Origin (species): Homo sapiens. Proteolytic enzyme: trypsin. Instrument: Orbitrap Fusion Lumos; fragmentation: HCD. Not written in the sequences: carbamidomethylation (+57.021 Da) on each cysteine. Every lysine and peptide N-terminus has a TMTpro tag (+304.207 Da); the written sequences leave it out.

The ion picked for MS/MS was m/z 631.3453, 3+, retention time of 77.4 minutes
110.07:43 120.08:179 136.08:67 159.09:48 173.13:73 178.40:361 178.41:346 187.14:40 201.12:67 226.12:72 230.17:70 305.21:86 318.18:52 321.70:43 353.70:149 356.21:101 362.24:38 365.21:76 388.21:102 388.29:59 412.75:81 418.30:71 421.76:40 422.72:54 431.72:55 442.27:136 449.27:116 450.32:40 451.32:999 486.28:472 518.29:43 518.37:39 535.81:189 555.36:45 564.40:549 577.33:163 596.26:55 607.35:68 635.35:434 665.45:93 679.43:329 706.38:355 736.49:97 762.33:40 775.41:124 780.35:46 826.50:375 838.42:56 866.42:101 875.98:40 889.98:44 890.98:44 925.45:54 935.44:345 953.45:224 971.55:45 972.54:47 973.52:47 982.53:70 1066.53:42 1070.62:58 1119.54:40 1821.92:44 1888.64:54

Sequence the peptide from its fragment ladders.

Precursor m/z 631.3453 at 3+ works out to 1891.014 Da neutral mass.

y series, C-terminal residue first, counted from water plus a proton (19.018):
y1 451.32: +432.30 = K(+304.21)
y2 564.40: +113.08 = L/I
y3 679.43: +115.03 = D
y4 826.50: +147.07 = F
Remainder from the last y ion to MH+: 1065.52 = a stretch of undetermined residues

b series from the N-terminal end, starting value H+ (1.007):
b1 362.24: +361.23 = G with the terminal +304.21
b2 449.27: +87.03 = S
b3 635.35: +186.08 = W
b4 706.38: +71.03 = A
b5 866.42: +160.04 = C(+57.02)
b6 953.45: +87.03 = S
b7 1066.53: +113.08 = L/I

The peptide matched here is GSWACSIFDLK; its mass is calculated as 1891.016 Da. The steps do not tell L from I, so the letters chosen there are not shown by the ladders.

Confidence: very strong, 99%
Peak assignments:
451.32,y1+
564.40,y2+
635.35,b3+
826.50,y4+
706.38,b4+
935.44,b6-H2O+
679.43,y3+
953.45,b6+
120.08,immonium F
449.27,b2+
866.42,b5+
305.21,tag ion
173.13,internal SI-CO
607.35,a3+
201.12,internal SI
838.42,a5+
925.45,a6+
159.09,immonium W
1066.53,b7+
362.24,b1+